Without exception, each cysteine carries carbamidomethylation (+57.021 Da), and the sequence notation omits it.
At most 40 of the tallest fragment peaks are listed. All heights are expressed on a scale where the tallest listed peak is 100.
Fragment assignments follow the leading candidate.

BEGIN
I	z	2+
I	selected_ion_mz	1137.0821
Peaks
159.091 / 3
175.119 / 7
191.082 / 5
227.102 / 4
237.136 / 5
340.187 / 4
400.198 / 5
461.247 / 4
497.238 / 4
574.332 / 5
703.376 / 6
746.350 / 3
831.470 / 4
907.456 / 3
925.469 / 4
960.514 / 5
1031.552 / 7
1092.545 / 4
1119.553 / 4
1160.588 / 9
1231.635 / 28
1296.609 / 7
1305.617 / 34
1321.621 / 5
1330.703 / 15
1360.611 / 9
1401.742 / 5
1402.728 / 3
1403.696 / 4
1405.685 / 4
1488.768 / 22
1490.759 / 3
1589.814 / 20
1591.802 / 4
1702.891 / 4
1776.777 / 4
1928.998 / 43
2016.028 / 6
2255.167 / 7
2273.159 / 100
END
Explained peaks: 175.119 -> y1 | 227.102 -> internal PE | 340.187 -> internal PEL | 461.247 -> y5 | 574.332 -> y6 | 703.376 -> y7 | 831.470 -> y8 | 925.469 -> b10-H2O | 960.514 -> y9 | 1031.552 -> y10 | 1160.588 -> y11 | 1231.635 -> y12 | 1330.703 -> y13 | 1401.742 -> y14 | 1488.768 -> y15 | 1589.814 -> y16 | 1702.891 -> y17 | 1928.998 -> y19 | 2016.028 -> y20 | 2273.159 -> p
Match: VGTSPELTSAVAEAEKELGATGR - near certain, 99%
PTMs: none
Formula: C95H161N27O37
Theoretical neutral mass: 2272.1547 Da
Error: -2.2 ppm
Backbone bonds with an ion: 16 of 22
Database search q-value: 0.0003
Protein match: Phosphoglucosamine mutase (glmM, A0ABY3Z3M7)
Protein's organism: Streptomyces rimosus

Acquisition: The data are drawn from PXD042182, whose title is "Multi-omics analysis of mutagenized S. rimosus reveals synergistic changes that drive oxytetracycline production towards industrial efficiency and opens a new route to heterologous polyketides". The sample was sourced from Streptomyces rimosus subsp. rimosus. The proteins underwent trypsin digestion. The instrument used was Q Exactive HF. Processing: isotope clusters collapsed and converted to charge 1; other peaks left as measured.